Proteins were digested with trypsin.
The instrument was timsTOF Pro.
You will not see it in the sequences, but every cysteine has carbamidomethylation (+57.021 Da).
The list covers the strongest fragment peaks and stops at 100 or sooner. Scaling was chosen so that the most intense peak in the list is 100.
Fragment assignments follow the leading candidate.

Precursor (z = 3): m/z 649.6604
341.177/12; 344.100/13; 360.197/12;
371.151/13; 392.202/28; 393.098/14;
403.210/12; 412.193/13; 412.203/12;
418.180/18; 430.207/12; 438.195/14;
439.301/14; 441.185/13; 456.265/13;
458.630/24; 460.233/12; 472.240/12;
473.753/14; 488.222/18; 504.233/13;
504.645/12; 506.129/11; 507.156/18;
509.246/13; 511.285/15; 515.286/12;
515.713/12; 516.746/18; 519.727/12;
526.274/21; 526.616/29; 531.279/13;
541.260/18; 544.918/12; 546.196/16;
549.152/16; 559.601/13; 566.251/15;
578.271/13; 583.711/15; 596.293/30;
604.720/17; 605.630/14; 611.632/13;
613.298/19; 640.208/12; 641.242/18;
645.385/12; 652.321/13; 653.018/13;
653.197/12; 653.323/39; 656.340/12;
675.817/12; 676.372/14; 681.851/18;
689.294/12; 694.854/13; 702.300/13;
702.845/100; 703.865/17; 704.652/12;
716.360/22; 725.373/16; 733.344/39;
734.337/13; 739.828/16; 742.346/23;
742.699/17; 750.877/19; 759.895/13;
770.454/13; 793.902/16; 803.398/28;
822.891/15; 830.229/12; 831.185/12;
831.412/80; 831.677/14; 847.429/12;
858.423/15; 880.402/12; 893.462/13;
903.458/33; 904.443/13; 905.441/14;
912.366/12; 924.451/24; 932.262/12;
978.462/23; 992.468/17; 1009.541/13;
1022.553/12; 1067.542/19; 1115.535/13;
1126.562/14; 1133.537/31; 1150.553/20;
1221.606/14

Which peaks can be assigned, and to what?
ion	m/z
y3	392.202
y5	596.293
y6	733.344
y8	903.458
y9++	516.746
y10	1133.537
y12++	652.321
y13++	702.845
y16++	831.412
y17++	924.451
b4	430.207
y10-H2O	1115.535
y15-H2O++	793.902
b4-H2O	412.203

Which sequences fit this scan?
VWGSITGLTEGLHGFHVH (near certain, 99%)

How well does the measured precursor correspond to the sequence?
The deviation from the calculated m/z of 649.6672 is -10.5 ppm.

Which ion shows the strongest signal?
m/z 702.845 is due to y13++, that is, the last 13 residues (TGLTEGLHGFHVH), charge 2+.

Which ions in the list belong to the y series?
y3, y5, y6, y8, y9, y10, y12, y13, y16 and y17.

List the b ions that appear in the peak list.
b4.